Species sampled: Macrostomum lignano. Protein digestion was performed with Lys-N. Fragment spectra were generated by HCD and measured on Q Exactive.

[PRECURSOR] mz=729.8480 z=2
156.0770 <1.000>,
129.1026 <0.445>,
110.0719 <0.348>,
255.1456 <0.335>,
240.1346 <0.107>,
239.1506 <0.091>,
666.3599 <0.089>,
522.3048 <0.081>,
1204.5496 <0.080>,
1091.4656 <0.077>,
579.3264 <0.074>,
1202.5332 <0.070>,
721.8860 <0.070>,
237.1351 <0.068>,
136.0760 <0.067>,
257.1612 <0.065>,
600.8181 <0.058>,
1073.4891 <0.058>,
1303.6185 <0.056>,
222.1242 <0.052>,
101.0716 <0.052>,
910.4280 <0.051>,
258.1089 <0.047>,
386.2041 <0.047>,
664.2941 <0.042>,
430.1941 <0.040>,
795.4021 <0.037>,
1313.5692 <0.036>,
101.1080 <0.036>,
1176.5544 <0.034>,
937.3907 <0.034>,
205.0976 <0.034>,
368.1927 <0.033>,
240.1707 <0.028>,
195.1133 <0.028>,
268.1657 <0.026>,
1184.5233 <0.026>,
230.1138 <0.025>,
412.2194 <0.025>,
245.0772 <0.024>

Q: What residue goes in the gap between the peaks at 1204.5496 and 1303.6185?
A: Peak-to-peak difference 99.0689; matches valine (V), residue mass 99.0684.

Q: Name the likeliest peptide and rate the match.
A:
* KQEYDESGPGIVH (prob. 99%)

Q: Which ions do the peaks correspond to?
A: 156.0770 y1; 255.1456 y2; 522.3048 y5; 579.3264 y6; 666.3599 y7; 795.4021 y8; 910.4280 y9; 1073.4891 y10; 1202.5332 y11; 257.1612 b2; 386.2041 b3; 664.2941 b5; 937.3907 b8; 1091.4656 b10; 1204.5496 b11; 1303.6185 b12; 237.1351 y2-H2O; 1184.5233 y11-H2O; 1313.5692 y12-NH3; 239.1506 b2-H2O; 240.1346 b2-NH3; 368.1927 b3-H2O; 101.1080 a1; 1176.5544 a11; 230.1138 int(QE-CO); 245.0772 int(DE); 258.1089 int(QE); 268.1657 int(PGI); 101.0716 immonium Q; 110.0719 immonium H; 136.0760 immonium Y

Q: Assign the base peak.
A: m/z 156.0770 = y1; the last residue (H), charge 1+.

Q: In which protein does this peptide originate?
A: Sulfotransfer_1 domain-containing protein (A0A1I8G819), residues 978 to 990 (not unique: other genes encoding it, 18).

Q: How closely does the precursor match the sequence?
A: That is an error of +1.9 ppm, since the calculated m/z is 729.8466.